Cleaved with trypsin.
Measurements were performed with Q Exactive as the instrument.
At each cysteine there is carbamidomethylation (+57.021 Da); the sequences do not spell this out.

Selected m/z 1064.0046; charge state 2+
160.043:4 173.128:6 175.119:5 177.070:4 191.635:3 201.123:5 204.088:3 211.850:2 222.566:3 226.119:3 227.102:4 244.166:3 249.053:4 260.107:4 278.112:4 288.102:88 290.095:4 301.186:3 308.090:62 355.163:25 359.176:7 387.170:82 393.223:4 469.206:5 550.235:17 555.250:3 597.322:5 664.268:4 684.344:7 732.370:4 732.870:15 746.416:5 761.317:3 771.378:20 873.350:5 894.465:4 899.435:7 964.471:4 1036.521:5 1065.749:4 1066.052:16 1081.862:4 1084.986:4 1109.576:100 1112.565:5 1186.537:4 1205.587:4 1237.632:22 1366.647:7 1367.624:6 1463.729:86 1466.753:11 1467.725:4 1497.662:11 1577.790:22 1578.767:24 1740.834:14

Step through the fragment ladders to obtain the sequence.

The precursor m/z of 1064.0046 at charge 2+ translates to a neutral mass of 2125.995 Da.

y series (read from the C-terminus; start 19.018, water plus a proton):
y1 175.119: +156.101 = R
y3 393.223: +218.104 = a gap that could be A + F
y5 597.322: +204.099 = a gap that could be F + G
y6 684.344: +87.022 = S
y7 771.378: +87.034 = S
y8 899.435: +128.057 = Q
y10 1109.576: +210.141 = a gap that could be L/I + P
y11 1237.632: +128.056 = Q
y13 1463.729: +226.097 = a gap that could be E + P
y14 1577.790: +114.061 = N
y15 1740.834: +163.044 = Y
The gap from the last y ion to the whole peptide (MH+) is 386.17, which corresponds to residues left unassigned

Reading the b ions from the N-terminus, with a proton (1.007) as the start:
b1 160.043: +159.036 = M with the terminal +27.99
b2 288.102: +128.059 = Q
b3 387.170: +99.068 = V
b4 550.235: +163.065 = Y
b5 664.268: +114.033 = N
b6 761.317: +97.049 = P

Between the cleavages of b 761.317 and y 1237.632, by the precursor mass: 129.06 = E

These steps get as far as (+27.99)-MQVYNPEQ(210.141 Da)QSS(204.099 Da)(218.104 Da)R, leaving the gaps open.

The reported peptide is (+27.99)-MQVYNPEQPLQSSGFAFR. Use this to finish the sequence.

210.141 Da is PL, whose residues add up to 210.137.
204.099 Da is GF, whose residues add up to 204.090.
218.104 Da is AF, whose residues add up to 218.106.
Total: 2125.989 Da calculated, 2125.995 Da from the precursor.

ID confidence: probable
Ion assignments: y1 175.119, y3 393.223, y5 597.322, y6 684.344, y7 771.378, y8 899.435, y10 1109.576, y11 1237.632, y13 1463.729, y13(2+) 732.370, y14 1577.790, y15 1740.834, b1 160.043, b2 288.102, b3 387.170, b4 550.235, b5 664.268, b6 761.317, b7-17 873.350, a2 260.107, a3 359.176, int QP 226.119, int PE 227.102, int YN 278.112, int PEQ 355.163, int NPEQ 469.206